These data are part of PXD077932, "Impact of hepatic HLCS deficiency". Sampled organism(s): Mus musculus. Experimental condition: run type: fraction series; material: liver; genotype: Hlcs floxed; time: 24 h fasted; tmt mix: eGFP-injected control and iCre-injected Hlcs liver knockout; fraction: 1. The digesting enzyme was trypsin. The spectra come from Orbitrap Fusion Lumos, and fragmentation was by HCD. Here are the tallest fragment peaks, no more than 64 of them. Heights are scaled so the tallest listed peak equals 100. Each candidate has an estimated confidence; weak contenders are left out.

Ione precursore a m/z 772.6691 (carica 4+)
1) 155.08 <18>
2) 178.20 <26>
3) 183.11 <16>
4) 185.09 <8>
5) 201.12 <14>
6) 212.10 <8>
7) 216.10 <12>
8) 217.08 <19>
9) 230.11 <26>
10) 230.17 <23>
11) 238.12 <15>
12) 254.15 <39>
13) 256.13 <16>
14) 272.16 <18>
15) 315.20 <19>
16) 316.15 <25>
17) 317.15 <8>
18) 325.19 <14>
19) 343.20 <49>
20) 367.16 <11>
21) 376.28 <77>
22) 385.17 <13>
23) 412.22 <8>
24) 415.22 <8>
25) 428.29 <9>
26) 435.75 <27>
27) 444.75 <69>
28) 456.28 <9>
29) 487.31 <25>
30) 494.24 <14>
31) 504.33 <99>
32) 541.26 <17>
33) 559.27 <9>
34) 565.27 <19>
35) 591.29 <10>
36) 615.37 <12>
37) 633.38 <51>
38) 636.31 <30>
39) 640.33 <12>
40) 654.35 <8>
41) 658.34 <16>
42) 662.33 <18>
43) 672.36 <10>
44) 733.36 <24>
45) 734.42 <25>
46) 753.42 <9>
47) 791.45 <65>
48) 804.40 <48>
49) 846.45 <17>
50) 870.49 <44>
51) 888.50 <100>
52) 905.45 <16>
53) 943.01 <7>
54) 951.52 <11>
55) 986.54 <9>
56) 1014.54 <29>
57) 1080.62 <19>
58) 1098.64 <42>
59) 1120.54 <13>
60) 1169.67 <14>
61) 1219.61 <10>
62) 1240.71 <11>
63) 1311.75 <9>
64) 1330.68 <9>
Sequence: LSAAISEVVSQTPAPSTHAAAPLPGTEQK[+229.1629]
Certainty: 99%
Could also be: nothing close
PTMs: a TMT 6/10/11-plex tag on K29
Molecular formula: C132[13C]4H224N35[15N]O45
Monoisotopic mass: 3086.6451 Da
Explained intensity: 78%
Taxon: Mus musculus
Order taken from the database: L1-S2, S6-E7, S10-T12, P13-H18, P22-L23
Annotated peaks:
m/z 155.08: PG internal
m/z 183.11: b2-18
m/z 185.09: PS internal
m/z 201.12: b2
m/z 212.10: QT-18 internal
m/z 216.10: SQ internal
m/z 217.08: SE internal
m/z 230.11: QT internal
m/z 230.17: intact tag
m/z 238.12: APS-18 internal
m/z 254.15: b3-18
m/z 256.13: APS internal
m/z 272.16: b3
m/z 315.20: a4
m/z 316.15: SEV internal
m/z 317.15: SQT internal
m/z 325.19: b4-18
m/z 343.20: b4
m/z 376.28: y1
m/z 385.17: PGTE internal
m/z 415.22: SEVV internal
m/z 428.29: a5
m/z 435.75: y6-18(2+)
m/z 444.75: y6(2+)
m/z 456.28: b5
m/z 487.31: y2-17
m/z 494.24: PSTHA internal
m/z 504.33: y2
m/z 565.27: PSTHAA internal
m/z 591.29: PAPSTH internal
m/z 615.37: y3-18
m/z 633.38: y3
m/z 654.35: b7-18
m/z 672.36: b7
m/z 734.42: y4
m/z 753.42: b8-18
m/z 791.45: y5
m/z 870.49: b9
m/z 888.50: y6
m/z 943.01: y17-17(2+)
m/z 951.52: y17(2+)
m/z 1080.62: y8-18
m/z 1098.64: y8
m/z 1169.67: y9
m/z 1240.71: y10
m/z 1311.75: y11